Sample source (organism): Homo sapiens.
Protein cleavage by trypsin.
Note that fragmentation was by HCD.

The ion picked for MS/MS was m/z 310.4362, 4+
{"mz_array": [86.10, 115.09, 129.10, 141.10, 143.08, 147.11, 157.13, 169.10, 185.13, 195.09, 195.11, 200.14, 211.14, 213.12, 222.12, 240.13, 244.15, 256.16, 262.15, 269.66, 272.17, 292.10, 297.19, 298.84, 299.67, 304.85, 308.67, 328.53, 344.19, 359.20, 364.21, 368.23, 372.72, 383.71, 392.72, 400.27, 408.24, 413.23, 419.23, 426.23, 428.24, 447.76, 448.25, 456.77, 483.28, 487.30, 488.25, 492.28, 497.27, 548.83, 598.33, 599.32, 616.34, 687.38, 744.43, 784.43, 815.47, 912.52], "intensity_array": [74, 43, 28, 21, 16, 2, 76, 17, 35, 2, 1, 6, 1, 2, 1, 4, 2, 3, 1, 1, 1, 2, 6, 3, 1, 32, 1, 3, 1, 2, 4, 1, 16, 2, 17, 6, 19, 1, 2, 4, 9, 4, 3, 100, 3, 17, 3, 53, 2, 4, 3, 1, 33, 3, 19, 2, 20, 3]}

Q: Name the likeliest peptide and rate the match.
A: AALAPAKESPRK
Confidence: confident
Also possible: nothing close

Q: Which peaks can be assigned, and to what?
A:
m/z 86.10: Imm-L/I
m/z 115.09: a2
m/z 129.10: y1-H2O
m/z 141.10: int. AP-CO
m/z 143.08: b2
m/z 147.11: y1
m/z 157.13: int. AL-CO
m/z 169.10: int. AP
m/z 185.13: int. AL
m/z 200.14: int. AK
m/z 240.13: int. APA
m/z 244.15: y4^2+
m/z 256.16: b3
m/z 297.19: int. PAK
m/z 299.67: y5-H2O^2+
m/z 304.85: y8^3+
m/z 308.67: y5^2+
m/z 328.53: y9^3+
m/z 364.21: y6-NH3^2+
m/z 368.23: int. APAK
m/z 372.72: y6^2+
m/z 400.27: y3
m/z 408.24: y7^2+
m/z 426.23: int. PAKE
m/z 447.76: y8-H2O^2+
m/z 448.25: y8-NH3^2+
m/z 456.77: y8^2+
m/z 483.28: y9-H2O^2+
m/z 487.30: y4
m/z 492.28: y9^2+
m/z 548.83: y10^2+
m/z 598.33: y5-H2O
m/z 599.32: y5-NH3
m/z 616.34: y5
m/z 744.43: y6
m/z 815.47: y7
m/z 912.52: y8